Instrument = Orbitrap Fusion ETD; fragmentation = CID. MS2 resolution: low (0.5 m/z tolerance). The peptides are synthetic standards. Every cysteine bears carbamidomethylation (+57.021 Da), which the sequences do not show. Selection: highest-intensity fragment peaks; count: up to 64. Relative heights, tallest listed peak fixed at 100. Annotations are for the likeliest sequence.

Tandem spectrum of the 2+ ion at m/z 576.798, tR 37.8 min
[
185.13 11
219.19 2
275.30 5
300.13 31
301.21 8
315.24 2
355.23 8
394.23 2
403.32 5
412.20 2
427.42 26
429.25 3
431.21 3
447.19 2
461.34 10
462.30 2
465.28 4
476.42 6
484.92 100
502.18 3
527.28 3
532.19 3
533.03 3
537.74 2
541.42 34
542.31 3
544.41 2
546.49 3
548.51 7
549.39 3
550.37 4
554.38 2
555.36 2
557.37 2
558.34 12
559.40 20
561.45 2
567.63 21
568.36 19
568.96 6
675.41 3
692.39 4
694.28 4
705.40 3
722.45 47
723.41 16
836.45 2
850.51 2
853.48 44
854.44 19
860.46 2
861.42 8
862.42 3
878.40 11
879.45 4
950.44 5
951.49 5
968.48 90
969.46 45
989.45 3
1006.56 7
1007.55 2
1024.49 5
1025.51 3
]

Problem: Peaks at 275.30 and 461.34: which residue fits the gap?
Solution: Between the peaks lies a gap of 186.04, matching tryptophan (W), for which the residue mass is 186.08.

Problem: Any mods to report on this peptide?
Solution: No.

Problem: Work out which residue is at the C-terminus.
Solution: K, lysine.

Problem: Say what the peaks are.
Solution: b2+ (185.13), y2+ (275.30), b3+ (300.13), y6++ (427.42), b4+ (431.21), y3+ (461.34), y3+ isotope (462.30), y7++ (484.92), y8++ (541.42), y4-H2O+ (557.37), y4-NH3+ (558.34), precursor-H2O++ (567.63), b6+ (692.39), y5-NH3+ (705.40), y5+ (722.45), y5+ isotope (723.41), y6-NH3+ (836.45), y6+ (853.48), y6+ isotope (854.44), b7-H2O+ (860.46), b7-NH3+ (861.42), b7-NH3+ isotope (862.42), b7+ (878.40), b7+ isotope (879.45), y7-H2O+ (950.44), y7-NH3+ (951.49), y7+ (968.48), y7+ isotope (969.46), b8-NH3+ (989.45), b8+ (1006.56), b8+ isotope (1007.55)

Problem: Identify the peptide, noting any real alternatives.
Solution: ALDMFNWKK, probability 99%

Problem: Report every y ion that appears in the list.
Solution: y2, y3, y5, y6, y7 and y8.

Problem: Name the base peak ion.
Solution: m/z 484.92 is due to y7++, that is, the last 7 residues (DMFNWKK), charge 2+.

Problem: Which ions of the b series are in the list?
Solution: b2, b3, b4, b6, b7 and b8.